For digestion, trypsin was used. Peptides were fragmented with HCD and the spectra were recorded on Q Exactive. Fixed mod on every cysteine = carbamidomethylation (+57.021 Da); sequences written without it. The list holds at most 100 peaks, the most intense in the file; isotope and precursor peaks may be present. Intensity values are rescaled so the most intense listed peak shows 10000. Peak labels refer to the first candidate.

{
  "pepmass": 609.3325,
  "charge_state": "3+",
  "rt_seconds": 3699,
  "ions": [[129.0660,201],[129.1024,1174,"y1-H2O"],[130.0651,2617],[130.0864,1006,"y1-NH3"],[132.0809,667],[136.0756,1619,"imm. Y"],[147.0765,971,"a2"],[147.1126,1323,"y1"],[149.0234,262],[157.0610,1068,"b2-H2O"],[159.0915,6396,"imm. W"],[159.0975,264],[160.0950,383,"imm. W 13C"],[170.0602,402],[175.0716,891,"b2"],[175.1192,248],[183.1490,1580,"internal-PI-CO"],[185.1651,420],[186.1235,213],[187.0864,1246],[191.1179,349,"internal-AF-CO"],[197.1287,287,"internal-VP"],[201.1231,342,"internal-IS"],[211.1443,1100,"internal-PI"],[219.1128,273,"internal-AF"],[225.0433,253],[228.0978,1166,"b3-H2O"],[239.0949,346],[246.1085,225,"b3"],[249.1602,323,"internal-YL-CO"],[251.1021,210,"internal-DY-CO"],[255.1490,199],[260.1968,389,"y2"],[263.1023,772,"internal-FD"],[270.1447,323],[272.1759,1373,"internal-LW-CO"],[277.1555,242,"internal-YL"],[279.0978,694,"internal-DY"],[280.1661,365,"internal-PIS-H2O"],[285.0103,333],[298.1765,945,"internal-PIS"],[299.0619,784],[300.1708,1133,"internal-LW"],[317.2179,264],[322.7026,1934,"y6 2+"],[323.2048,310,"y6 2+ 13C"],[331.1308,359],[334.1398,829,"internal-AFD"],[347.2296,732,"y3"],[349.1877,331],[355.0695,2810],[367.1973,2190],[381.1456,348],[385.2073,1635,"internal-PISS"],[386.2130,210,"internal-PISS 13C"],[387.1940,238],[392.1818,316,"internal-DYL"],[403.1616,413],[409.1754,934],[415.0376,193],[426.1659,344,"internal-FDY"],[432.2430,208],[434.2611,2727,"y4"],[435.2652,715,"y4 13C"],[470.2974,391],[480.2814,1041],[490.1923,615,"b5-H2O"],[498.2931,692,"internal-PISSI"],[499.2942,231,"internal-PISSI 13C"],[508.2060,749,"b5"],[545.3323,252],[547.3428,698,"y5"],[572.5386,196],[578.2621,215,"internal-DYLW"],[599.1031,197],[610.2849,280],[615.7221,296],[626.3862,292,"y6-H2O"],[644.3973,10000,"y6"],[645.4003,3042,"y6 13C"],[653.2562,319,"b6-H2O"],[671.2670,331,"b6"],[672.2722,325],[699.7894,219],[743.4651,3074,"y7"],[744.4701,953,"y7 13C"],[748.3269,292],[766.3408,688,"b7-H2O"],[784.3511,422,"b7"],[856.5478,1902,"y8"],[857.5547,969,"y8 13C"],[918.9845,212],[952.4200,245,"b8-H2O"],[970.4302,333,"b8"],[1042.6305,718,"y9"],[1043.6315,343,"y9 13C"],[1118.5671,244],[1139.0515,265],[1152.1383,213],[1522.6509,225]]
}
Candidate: SSAFDYLWIVPISSIK, probability 0.99
Chemical formula: C88H132N18O24 | Monoisotopic mass: 1824.9662 Da | Precursor mass error: +5.2 ppm | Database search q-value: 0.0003 | Observed mass: 1824.976 Da